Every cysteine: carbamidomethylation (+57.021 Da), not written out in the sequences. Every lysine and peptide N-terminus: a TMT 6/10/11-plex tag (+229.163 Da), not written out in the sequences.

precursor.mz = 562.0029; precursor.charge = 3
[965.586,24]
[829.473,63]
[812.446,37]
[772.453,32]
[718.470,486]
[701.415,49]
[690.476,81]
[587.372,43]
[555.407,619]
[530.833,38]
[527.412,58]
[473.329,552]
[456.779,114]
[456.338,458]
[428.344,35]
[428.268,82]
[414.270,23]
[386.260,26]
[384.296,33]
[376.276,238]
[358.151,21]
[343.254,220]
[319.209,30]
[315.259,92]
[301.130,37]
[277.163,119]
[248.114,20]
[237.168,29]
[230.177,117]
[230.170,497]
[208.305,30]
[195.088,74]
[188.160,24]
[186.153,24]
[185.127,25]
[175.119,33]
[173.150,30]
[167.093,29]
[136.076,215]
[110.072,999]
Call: ILVYHGANNPK (99%)
Theoretical neutral mass: 1682.9874 Da | Matched intensity: 90% | Bonds covered: 10 of 10 | Protein match: Tetratricopeptide repeat protein 13 (TTC13, Q8NBP0) | Protein's organism: Homo sapiens | Observed mass: 1682.987 Da
What each peak is: 376.276 is y1 | 473.329 is y2 | 237.168 is y2++ | 587.372 is y3 | 701.415 is y4 | 772.453 is y5 | 829.473 is y6 | 343.254 is b1 | 456.338 is b2 | 555.407 is b3 | 718.470 is b4 | 428.268 is b5++ | 456.779 is b6++ | 812.446 is y6-NH3 | 965.586 is b7-H2O | 315.259 is a1 | 428.344 is a2 | 527.412 is a3 | 690.476 is a4 | 167.093 is int HG-CO | 195.088 is int HG | 301.130 is int YH | 358.151 is int YHG | 110.072 is H immonium | 136.076 is Y immonium | 230.170 is tag ion

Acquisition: Material from Homo sapiens was analysed. Sample conditions: run type: fraction series; material: cells; fraction: 7. Peptides were generated by digestion with trypsin. The mass spectrometer used was Q Exactive HF, with HCD as the fragmentation method.